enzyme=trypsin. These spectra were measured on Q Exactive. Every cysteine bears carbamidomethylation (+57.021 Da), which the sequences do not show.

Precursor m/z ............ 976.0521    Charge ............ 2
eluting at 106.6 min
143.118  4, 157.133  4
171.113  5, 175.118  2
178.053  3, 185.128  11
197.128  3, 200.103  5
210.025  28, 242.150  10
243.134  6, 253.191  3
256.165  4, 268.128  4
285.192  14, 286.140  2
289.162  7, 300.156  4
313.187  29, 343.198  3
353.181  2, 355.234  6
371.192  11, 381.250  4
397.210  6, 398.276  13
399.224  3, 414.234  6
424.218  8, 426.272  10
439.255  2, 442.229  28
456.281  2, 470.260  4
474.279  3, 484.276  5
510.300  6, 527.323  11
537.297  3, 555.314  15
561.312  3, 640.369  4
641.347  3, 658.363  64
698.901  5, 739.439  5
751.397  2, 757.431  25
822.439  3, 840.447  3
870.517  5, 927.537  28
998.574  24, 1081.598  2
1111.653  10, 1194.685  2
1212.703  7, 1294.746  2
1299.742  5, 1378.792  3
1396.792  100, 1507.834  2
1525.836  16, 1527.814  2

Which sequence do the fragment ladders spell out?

Given a precursor m/z of 976.0521 and a charge of 2+, the neutral mass equals 1950.090 Da.

Take water plus a proton (19.018) as the start and read the y series from the C-terminus:
y1 175.118: +156.100 = R
y ion 289.162: +114.044 = tentatively N, or G + G
y ion 474.279: +185.117 = tentatively G + K, order unknown
y ion 561.312: +87.033 = S
y ion 658.363: +97.051 = P
y ion 757.431: +99.068 = V
y ion 870.517: +113.086 = L/I
y ion 927.537: +57.020 = G
y ion 998.574: +71.037 = A
y ion 1111.653: +113.079 = L/I
y ion 1212.703: +101.050 = T
y ion 1299.742: +87.039 = S
y ion 1396.792: +97.050 = P
y ion 1525.836: +129.044 = E
Delta (MH+ - last y): 425.26 = a gap, left open

For the b series, read from the N-terminus and start from a proton (1.007):
b2 185.128: +184.121 = tentatively A + L/I, order unknown
b3 256.165: +71.037 = A
b4 313.187: +57.022 = G
b5 426.272: +113.085 = L/I
b6 555.314: +129.042 = E
b ion 840.447: +285.133 = tentatively E + R, or V + W, order unknown
b ion 1081.598: +241.151 = tentatively L/I + Q, order unknown

Combined: <184.121>AGLEPSTLAGLVPS<185.117><114.044>R. These steps give only the mass of each gap. Leu and Ile weigh the same, so both are written L.

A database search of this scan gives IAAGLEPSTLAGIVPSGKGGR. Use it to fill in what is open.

IA weighs 184.121, for the gap of 184.121.
GK weighs 185.116, for the gap of 185.117.
GG weighs 114.043, for the gap of 114.044.
Its calculated mass is 1950.090 Da, and the precursor gives 1950.090.

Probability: 99%
Matched peaks: internal GL-28 143.118, a2 157.133, internal GL 171.113, y1 175.118, b2 185.128, internal VP 197.128, internal AAG 200.103, internal AGL 242.150, internal LE 243.134, b3 256.165, internal PST-18 268.128, a4 285.192, internal PST 286.140, y3 289.162, internal GLE 300.156, b4 313.187, internal TLAG 343.198, internal LAGI 355.234, internal AGLE 371.192, internal GLEP 397.210, a5 398.276, internal PSTL 399.224, b5 426.272, internal PSTLA 470.260, y5 474.279, a6 527.323, b6 555.314, y6 561.312, y7 658.363, y15^2 698.901, y8 757.431, b9-18 822.439, b9 840.447, y9 870.517, y10 927.537, y11 998.574, b12 1081.598, y12 1111.653, y13 1212.703, y14 1299.742, y15-18 1378.792, y15 1396.792, y16-18 1507.834, y16 1525.836